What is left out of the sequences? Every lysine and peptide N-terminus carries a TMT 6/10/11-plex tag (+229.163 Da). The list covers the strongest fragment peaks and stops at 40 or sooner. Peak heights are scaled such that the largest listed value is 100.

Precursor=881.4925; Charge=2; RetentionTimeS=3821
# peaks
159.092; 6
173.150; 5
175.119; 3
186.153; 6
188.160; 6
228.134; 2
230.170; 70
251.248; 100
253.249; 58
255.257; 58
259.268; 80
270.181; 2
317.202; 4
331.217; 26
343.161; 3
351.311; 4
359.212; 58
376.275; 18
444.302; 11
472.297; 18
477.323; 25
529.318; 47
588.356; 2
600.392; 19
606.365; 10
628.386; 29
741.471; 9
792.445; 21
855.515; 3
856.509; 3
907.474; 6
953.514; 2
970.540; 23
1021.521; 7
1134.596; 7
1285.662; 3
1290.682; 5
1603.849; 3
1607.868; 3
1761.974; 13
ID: EIGVLNDWETK
Confidence: 0.99
PTMs: only the fixed ones | Mass error: -0.6 ppm | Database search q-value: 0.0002 | Protein match: Bifunctional protein GlmU (KIW84_051138, A0A9D4WLX3) | Protein's organism: Pisum sativum | Stretches of unproven order: none
Annotated peaks: 159.09 (immonium W) | 228.13 (internal-LN) | 230.17 (intact tag) | 270.18 (internal-IGV) | 331.22 (a1) | 343.16 (internal-LND) | 359.21 (b1) | 376.28 (y1) | 444.30 (a2) | 472.30 (b2) | 477.32 (y2) | 529.32 (b3) | 588.36 (y3-H2O) | 600.39 (a4) | 606.37 (y3) | 628.39 (b4) | 741.47 (b5) | 792.45 (y4) | 855.52 (b6) | 907.47 (y5) | 953.51 (b7-NH3) | 970.54 (b7) | 1021.52 (y6) | 1134.60 (y7) | 1285.66 (b9) | 1290.68 (y9) | 1761.97 (precursor)

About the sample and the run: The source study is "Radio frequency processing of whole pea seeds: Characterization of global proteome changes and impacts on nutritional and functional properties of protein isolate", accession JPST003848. Material from Lathyrus oleraceus subsp. oleraceus was analysed. Experimental condition: material: seed protein isolate. The peptides result from digestion with trypsin. Analysis was carried out on Q Exactive.